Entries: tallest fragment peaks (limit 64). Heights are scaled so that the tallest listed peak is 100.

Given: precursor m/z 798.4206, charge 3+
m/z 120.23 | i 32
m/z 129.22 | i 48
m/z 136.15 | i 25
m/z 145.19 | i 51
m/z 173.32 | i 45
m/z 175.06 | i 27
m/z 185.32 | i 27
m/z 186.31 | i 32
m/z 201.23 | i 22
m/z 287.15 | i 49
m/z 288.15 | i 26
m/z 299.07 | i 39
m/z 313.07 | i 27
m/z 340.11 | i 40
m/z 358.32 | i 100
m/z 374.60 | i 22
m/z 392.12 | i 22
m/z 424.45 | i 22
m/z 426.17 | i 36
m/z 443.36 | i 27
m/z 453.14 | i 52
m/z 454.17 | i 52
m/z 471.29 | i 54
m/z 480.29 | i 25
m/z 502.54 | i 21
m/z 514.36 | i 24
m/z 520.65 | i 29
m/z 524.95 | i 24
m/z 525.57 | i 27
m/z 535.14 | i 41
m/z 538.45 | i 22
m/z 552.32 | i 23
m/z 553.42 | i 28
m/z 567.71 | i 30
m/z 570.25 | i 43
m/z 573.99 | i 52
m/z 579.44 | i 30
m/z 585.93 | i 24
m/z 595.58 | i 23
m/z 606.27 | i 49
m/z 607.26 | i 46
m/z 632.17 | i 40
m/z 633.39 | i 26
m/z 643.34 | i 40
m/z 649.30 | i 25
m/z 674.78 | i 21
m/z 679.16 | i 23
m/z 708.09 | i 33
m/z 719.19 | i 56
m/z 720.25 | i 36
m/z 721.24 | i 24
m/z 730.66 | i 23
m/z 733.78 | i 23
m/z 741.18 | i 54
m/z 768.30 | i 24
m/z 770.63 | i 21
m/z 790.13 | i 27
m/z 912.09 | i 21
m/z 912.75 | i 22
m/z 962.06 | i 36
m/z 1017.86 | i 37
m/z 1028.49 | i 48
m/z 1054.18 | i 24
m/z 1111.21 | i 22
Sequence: TANALVSTSFDEKPVIIASC(cam)LR at M+1
Estimated probability: 35%
Other possibilities: other (prob. 65%)
Identified fragments:
358.32  b(4)
719.19  y(6)
471.29  b(5)
145.19  a(2)
606.27  y(5)
287.15  b(3)
1028.49  y(9)
570.25  b(6)
535.14  y(4)
643.34  y(11)^2
340.11  b(4)-H2O
1017.86  y(18)^2
120.23  imm. F
175.06  y(1)
679.16  y(18)^3
552.32  b(6)-H2O
912.09  y(16)^2

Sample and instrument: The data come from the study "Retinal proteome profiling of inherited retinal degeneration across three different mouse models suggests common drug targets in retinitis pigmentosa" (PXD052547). Species: Mus musculus. Recorded for this sample: material: retina; genotype: RhoP23H/WT heterozygous; health: retinitis pigmentosa model (autosomal dominant). Protease used: trypsin. Peptides were fragmented with HCD and the spectra were recorded on Orbitrap Fusion Lumos. MS2 resolution: low (0.5 m/z tolerance).